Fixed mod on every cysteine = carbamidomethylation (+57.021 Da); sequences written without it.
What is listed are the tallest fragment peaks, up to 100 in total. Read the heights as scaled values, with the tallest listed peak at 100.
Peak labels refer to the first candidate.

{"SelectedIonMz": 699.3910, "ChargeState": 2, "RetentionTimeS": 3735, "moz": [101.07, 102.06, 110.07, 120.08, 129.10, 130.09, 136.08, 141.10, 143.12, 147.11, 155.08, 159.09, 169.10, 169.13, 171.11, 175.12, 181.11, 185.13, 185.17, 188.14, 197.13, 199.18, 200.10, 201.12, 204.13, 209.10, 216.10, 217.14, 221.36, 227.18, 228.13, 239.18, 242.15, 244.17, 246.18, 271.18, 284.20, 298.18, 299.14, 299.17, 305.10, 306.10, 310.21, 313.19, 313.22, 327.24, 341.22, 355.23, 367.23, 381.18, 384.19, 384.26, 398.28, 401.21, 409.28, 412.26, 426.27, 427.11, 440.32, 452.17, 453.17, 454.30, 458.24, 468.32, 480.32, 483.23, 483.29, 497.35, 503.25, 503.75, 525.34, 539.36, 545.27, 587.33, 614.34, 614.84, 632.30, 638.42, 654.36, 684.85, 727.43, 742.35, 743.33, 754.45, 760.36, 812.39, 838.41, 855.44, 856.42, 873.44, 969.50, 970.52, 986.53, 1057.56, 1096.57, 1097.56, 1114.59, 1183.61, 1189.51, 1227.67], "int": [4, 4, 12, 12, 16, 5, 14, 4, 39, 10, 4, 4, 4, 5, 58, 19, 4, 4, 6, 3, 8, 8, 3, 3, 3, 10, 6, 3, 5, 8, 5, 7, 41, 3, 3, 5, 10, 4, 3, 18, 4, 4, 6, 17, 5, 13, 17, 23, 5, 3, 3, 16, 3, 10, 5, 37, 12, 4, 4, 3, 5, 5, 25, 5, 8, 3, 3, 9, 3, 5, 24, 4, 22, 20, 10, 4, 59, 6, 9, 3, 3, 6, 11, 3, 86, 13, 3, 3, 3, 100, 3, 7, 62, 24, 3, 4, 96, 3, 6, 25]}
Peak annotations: 175.12 is y1, 401.21 is y3, 458.24 is y4, 545.27 is y5, 632.30 is y6, 760.36 is y7, 873.44 is y8, 986.53 is y9, 1057.56 is y10, 1114.59 is y11, 1227.67 is y12, 614.34 is y12++, 171.11 is b2, 284.20 is b3, 341.22 is b4, 412.26 is b5, 525.34 is b6, 638.42 is b7, 384.19 is y3-NH3, 742.35 is y7-H2O, 743.33 is y7-NH3, 855.44 is y8-H2O, 856.42 is y8-NH3, 969.50 is y9-NH3, 1096.57 is y11-H2O, 1097.56 is y11-NH3, 143.12 is a2, 313.22 is a4, 384.26 is a5, 497.35 is a6, 155.08 is int. GP, 185.13 is int. AL, 199.18 is int. LL-CO, 216.10 is int. QS, 227.18 is int. LL, 242.15 is int. LQ, 355.23 is int. LLQ, 426.27 is int. ALLQ, 101.07 is imm. Q, 102.06 is imm. E
Best match: AVIGALLQSSGPER (0.99)
PTMs: none; Formula: C60H104N18O20; Theoretical neutral mass: 1396.7674 Da; Matched intensity: 71%; Backbone bonds with an ion: 11 of 13; Source protein: Large ribosomal subunit protein mL44 (MRPL44, Q9H9J2); Species: Homo sapiens

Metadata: Material from Homo sapiens was analysed. Conditions of this sample: material: bladder tissue; method: LC-MS/MS, Q Exactive HF. Fragmented by HCD.